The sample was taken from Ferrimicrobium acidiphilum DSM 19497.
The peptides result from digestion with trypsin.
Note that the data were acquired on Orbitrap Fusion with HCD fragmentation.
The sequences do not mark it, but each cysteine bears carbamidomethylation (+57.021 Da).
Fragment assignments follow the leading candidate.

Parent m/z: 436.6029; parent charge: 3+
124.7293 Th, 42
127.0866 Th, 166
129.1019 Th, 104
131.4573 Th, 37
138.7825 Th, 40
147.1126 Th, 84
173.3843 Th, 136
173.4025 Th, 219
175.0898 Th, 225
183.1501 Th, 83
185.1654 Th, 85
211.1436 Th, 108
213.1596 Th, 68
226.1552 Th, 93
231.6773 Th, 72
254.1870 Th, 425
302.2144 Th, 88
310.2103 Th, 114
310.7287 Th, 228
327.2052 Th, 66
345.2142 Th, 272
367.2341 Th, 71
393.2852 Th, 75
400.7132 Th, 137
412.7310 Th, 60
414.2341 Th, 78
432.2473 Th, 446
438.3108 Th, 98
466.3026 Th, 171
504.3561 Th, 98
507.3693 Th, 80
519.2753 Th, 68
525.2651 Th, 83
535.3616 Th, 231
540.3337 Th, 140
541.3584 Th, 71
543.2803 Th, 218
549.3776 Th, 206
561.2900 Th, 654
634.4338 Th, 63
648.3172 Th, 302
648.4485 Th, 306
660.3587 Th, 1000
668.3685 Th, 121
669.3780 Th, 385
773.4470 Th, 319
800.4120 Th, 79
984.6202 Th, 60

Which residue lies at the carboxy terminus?
Lysine (K)

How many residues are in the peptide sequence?
The peptide has 12 residues.

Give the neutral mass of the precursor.
From (m/z − 1.00728) × 3 we get 1306.787 Da.

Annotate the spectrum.
147.1126 = y1 +K, 345.2142 = y3 +PT, 432.2473 = y4 +S, 561.2900 = y5 +E, 660.3587 = y6 +V, 773.4470 = y7 +I, 226.1552 = b2 +PK, 535.3616 = b5 +PLV, 648.4485 = b6 +I, 129.1019 = y1-H2O, 327.2052 = y3-H2O, 414.2341 = y4-H2O, 543.2803 = y5-H2O, 507.3693 = a5, 183.1501 = internal PL-CO, 185.1654 = internal LV-CO, 211.1436 = internal PL, 213.1596 = internal LV, 438.3108 = internal KPLV

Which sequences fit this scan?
{"PKPLVIVESPTK": "99%"}

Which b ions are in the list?
b2, b5 and b6.

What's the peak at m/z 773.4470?
At m/z 773.4470: y7, corresponding to the last 7 residues (IVESPTK), charge 1+.

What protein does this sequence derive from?
DNA topoisomerase 1 (topA, A0A0D8FUM1), residues 2 to 13.